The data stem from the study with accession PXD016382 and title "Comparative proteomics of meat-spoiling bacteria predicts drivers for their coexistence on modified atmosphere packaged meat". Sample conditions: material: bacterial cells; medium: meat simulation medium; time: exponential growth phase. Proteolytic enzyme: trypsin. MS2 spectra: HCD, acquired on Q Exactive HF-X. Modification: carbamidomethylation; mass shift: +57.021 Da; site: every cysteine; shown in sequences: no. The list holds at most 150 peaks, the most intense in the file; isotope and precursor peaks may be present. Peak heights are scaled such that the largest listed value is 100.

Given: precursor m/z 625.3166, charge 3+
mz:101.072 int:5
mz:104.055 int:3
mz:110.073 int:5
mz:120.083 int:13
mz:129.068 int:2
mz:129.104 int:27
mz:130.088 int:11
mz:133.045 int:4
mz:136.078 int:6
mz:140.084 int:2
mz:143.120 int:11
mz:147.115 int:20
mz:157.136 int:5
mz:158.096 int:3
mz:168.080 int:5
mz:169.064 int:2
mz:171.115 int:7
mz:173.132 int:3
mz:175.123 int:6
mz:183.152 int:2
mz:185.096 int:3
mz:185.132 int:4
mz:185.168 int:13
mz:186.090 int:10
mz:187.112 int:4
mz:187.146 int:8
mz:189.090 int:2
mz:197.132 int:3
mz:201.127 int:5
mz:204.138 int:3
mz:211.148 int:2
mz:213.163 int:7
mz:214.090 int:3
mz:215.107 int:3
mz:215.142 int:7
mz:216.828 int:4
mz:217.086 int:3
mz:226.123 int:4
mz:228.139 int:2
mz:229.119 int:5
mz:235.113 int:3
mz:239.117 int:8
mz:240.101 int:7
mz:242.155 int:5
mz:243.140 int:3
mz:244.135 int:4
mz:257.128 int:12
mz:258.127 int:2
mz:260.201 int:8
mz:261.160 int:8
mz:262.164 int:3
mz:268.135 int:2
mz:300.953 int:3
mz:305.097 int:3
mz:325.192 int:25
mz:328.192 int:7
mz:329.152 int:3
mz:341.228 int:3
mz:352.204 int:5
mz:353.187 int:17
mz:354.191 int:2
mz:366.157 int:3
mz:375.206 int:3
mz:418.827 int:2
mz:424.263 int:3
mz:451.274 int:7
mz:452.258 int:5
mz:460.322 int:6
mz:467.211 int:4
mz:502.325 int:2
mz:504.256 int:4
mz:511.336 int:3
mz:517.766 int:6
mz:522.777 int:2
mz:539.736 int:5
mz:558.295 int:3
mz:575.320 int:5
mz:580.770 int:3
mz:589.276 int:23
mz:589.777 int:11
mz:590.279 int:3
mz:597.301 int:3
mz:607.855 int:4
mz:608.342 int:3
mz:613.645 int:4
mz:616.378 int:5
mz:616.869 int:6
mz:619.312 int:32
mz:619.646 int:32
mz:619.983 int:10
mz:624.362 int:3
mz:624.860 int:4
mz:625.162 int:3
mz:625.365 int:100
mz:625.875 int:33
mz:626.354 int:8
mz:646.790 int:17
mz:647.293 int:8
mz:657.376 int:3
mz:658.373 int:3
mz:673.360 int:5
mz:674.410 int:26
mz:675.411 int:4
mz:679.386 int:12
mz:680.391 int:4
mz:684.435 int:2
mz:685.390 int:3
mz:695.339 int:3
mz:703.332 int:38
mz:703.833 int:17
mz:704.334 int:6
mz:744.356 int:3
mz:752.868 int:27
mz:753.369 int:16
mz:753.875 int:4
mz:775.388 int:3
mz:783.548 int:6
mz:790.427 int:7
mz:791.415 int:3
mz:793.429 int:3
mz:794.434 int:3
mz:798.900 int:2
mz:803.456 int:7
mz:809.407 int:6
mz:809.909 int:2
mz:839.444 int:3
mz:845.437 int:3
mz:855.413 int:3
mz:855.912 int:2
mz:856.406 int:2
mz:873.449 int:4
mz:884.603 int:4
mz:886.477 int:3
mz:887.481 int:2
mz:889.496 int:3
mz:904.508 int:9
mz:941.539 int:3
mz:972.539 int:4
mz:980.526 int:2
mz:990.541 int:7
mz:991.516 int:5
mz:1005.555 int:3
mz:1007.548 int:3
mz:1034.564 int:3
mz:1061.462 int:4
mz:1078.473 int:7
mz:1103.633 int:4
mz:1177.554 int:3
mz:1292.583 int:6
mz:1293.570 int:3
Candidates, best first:
#1 QGAIVIDVGMDRDENNK: near certain, 99%
Modified residues: none
Calculated mass: 1872.9000 Da
Precursor error: +14.9 ppm
Intensity explained: 50%
Backbone bonds with an ion: 12 of 16
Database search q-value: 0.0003
Protein: Bifunctional protein FolD (folD, A0A1D2L758)
Location: 222-238
Organism: Brochothrix thermosphacta
Precursor neutral mass: 1872.928 Da
Annotation:
101.07 a1
104.06 Imm-M
129.07 internal GA
129.10 y1-H2O
130.09 y1-NH3
147.12 y1
157.14 internal AI-CO
158.10 a2
168.08 b2-H2O
169.06 b2-NH3
185.13 internal AI
185.17 internal IV-CO
186.09 b2
187.11 internal DV-CO
201.13 internal ID-CO
213.16 internal IV
215.11 internal DV
229.12 internal ID
239.12 b3-H2O
240.10 b3-NH3
242.16 internal GAI
244.14 y2-NH3
257.13 b3
261.16 y2
262.16 y2 isotope
328.19 internal VID
352.20 b4-H2O
353.19 b4-NH3
354.19 b4-NH3 isotope
375.21 y3
451.27 b5-H2O
452.26 b5-NH3
539.74 y9²⁺
589.28 y10²⁺
589.78 y10²⁺ isotope
590.28 y10²⁺ 2nd isotope
619.31 precursor-H2O³⁺
619.65 precursor-H2O³⁺ isotope
619.98 precursor-H2O³⁺ 2nd isotope
646.79 y11²⁺
647.29 y11²⁺ isotope
679.39 b7-H2O
680.39 b7-H2O isotope
703.33 y12²⁺
703.83 y12²⁺ isotope
704.33 y12²⁺ 2nd isotope
744.36 y13-NH3²⁺
752.87 y13²⁺
753.37 y13²⁺ isotope
753.88 y13²⁺ 2nd isotope
775.39 y6
809.41 y14²⁺
809.91 y14²⁺ isotope
855.41 b16-H2O²⁺
855.91 b16-H2O²⁺ isotope
856.41 b16-H2O²⁺ 2nd isotope
873.45 y16²⁺
1078.47 y9
1177.55 y10
1292.58 y11
Probable co-eluting peptide: NNHTPLITVLK, 2+, precursor 625.37. Ions: y2 260.20, b3 366.16, y4 460.32, y7 783.55, b7 790.43, b10 1103.63